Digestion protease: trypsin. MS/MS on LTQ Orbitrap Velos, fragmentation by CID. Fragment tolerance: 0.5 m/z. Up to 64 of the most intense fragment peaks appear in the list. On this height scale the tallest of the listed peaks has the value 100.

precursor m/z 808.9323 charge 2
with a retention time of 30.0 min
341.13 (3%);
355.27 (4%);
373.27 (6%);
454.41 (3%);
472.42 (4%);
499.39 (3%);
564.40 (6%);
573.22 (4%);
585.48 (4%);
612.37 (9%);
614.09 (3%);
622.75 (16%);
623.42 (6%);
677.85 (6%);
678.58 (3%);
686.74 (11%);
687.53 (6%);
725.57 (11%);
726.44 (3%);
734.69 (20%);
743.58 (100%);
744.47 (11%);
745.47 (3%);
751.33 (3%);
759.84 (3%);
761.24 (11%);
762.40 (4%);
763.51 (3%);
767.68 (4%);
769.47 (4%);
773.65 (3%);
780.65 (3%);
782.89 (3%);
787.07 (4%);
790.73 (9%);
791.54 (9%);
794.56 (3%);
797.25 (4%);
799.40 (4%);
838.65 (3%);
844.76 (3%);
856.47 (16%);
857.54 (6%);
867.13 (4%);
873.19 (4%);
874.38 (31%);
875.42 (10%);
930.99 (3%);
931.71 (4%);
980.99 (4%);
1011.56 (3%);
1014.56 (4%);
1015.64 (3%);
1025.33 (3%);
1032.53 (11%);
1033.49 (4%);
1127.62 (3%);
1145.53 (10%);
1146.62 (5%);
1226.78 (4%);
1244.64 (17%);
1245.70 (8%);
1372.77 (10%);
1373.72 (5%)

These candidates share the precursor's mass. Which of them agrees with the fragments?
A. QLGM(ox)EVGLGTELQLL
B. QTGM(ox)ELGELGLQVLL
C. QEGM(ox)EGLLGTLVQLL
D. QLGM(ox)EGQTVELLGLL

C fits best. Matching the b and y ions to the spectrum gives 5 for A, 5 for B, 13 for C and 3 for D.

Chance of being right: 99%
Matched peaks: 743.58: y7; 874.38: b8; 1244.64: b12; 856.47: y8 or b8-H2O; 761.24: b7; 725.57: y7-H2O; 744.47: y7 iso1; 1032.53: b10; 686.74: y6; 875.42: b8 iso1; 1145.53: b11; 1372.77: b13; 1245.70: b12 iso1; 373.27: y3; 1373.72: b13 iso1; 1146.62: b11 iso1; 762.40: b7 iso1; 1014.56: b10-H2O; 1033.49: b10 iso1; 355.27: y3-H2O; 573.22: b5-H2O; 585.48: y5; 1226.78: b12-H2O; 472.42: y4; 838.65: y8-H2O; 454.41: y4-H2O; 1127.62: b11-H2O